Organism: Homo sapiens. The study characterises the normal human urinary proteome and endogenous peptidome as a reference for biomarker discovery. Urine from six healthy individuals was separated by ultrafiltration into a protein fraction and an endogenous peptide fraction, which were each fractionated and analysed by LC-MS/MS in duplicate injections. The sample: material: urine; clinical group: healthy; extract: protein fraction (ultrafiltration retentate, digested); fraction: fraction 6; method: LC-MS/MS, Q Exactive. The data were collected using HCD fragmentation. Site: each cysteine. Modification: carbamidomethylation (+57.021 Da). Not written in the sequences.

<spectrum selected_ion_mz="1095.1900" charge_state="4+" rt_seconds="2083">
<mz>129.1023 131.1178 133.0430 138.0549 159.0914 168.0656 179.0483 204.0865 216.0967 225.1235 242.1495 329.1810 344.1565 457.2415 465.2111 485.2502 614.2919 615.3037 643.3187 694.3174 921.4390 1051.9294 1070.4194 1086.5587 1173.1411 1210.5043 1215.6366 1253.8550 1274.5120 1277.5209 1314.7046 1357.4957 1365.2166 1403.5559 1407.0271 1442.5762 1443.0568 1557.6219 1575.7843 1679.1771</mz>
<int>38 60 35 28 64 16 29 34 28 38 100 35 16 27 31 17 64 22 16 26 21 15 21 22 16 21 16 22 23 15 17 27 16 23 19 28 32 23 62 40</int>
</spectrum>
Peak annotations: y(1) +C at 179.05, y(4) +KGT at 465.21, y(6) +TQ at 694.32, y(9) +TCD at 1070.42, y(11) +GF at 1274.51, y(22)(2+) at 1357.50, y(23)(2+) +V at 1407.03, y(28)(2+) at 1679.18, b(2) +LQ at 242.15, b(3) +S at 329.18, b(5) +GA at 457.24, b(6) +W at 643.32, b(2)-17 at 225.12, int QS at 216.10, int QSGA at 344.16, imm. C(cam) at 133.04, imm. W at 159.09
What it could be:
1. LQSGAWGCCPFTQAVCCEDHIHCCPAGFTCDTQKGTC via the M+1 peak (confidence 0.90)
Monoisotopic mass: 4375.7189 Da | Explained intensity: 48% | Backbone bonds with an ion: 12 of 36 | Protein match: Progranulin (GRN, P28799) | Stretches of unproven order: L1-Q2, G4-A5, G7-C9, P10-A14, C16-A26, G27-F28, T29-D31, T32-Q33, K34-T36